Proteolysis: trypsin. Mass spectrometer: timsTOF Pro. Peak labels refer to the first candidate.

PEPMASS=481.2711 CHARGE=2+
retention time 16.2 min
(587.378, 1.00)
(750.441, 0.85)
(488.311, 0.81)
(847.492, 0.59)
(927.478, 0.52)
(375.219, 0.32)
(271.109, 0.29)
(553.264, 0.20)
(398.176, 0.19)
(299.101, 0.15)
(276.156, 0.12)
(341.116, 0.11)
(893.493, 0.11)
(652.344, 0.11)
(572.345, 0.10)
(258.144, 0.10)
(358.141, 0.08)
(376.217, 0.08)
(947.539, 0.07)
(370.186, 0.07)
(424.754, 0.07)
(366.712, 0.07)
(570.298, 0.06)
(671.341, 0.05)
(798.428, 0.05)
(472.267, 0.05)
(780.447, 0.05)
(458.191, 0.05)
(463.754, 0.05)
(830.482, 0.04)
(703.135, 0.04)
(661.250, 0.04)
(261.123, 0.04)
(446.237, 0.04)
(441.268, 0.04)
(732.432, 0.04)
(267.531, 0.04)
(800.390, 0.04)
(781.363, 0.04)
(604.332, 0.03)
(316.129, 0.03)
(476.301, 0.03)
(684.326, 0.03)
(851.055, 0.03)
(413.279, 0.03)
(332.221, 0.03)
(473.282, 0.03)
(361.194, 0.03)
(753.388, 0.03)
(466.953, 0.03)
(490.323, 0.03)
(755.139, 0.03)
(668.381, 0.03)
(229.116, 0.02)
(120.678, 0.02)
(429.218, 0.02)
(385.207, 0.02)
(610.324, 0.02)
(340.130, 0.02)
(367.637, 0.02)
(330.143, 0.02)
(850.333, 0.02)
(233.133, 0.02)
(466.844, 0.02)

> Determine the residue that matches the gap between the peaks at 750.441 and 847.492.
Gap: 97.051 | Match: proline (P) | Residue mass: 97.053

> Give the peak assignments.
y2 276.156
y4 488.311
y5 587.378
y6 750.441
y7 847.492
y2-18 258.144
y6-18 732.432
b3-17 358.141
b5-17 570.298
b6-18 668.381
p-18^2 472.267
internal PY 261.123
internal VIVE 441.268
internal PYVIV 572.345

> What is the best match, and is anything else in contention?
NPYVIVEK
P(correct): 99%